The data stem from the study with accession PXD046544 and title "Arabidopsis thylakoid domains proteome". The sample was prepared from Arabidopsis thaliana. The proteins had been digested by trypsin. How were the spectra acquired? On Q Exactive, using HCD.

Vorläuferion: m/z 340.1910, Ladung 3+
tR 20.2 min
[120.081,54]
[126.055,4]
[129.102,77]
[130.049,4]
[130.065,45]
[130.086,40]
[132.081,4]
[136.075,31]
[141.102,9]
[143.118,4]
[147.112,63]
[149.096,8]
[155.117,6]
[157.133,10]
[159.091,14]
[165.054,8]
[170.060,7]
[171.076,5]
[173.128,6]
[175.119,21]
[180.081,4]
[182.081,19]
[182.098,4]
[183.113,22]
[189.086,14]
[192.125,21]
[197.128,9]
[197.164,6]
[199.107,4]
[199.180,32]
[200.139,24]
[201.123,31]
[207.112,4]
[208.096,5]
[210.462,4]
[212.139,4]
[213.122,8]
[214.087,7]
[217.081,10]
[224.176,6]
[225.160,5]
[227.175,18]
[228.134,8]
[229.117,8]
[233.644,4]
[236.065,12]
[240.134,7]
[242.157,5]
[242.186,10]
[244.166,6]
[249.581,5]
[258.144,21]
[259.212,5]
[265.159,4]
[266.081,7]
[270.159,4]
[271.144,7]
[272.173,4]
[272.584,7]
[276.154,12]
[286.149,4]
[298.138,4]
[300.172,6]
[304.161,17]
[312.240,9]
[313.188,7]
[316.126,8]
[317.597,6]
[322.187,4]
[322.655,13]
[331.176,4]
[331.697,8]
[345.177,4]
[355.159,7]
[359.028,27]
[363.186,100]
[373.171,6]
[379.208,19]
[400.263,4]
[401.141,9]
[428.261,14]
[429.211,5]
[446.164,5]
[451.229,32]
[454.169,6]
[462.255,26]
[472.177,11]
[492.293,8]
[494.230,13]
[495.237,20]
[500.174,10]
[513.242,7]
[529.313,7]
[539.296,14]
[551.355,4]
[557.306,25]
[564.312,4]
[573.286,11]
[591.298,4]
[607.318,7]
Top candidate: KLWEVSEK, probability 0.99
PTMs: none | Chemical formula: C47H75N11O14 | Calculated mass: 1017.5495 Da | Intensity explained: 35% | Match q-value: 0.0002 | Precursor neutral mass: 1017.551 Da | Order taken from the database: K1-L2
Matched peaks: 129.102: y1-H2O, 130.086: y1-NH3, 147.112: y1, 159.091: imm(W), 182.098: y3++, 224.176: b2-H2O, 225.160: b2-NH3, 242.186: b2, 258.144: y2-H2O, 276.154: y2, 345.177: y3-H2O, 363.186: y3, 428.261: b3, 429.211: int. LWE, 462.255: y4, 529.313: a4, 539.296: b4-H2O, 557.306: b4, 573.286: y5-H2O, 591.298: y5